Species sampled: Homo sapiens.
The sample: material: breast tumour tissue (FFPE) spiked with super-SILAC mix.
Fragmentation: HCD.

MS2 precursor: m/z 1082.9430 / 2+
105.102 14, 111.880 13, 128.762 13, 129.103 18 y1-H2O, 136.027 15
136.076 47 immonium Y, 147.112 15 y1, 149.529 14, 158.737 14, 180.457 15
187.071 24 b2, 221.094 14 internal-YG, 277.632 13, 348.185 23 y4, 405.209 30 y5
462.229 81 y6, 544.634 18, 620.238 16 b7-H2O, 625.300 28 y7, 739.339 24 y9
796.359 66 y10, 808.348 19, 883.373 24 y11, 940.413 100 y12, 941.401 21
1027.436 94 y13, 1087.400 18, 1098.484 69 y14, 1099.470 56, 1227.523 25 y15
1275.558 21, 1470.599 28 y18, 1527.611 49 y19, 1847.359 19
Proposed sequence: GESGGSYGGGEEASGSGGGYGGGSGK (99%)
Mods: none | Theoretical neutral mass: 2163.8577 Da | Bond coverage: 15 of 25 | Source protein: Keratin, type I cytoskeletal 9 (KRT9, P35527) | Position in protein: 594-619 | Protein's organism: Homo sapiens | Measured neutral mass: 2163.871 Da | Order taken from the database: G1-E2, S3-Y7, G9-E11, G23-G25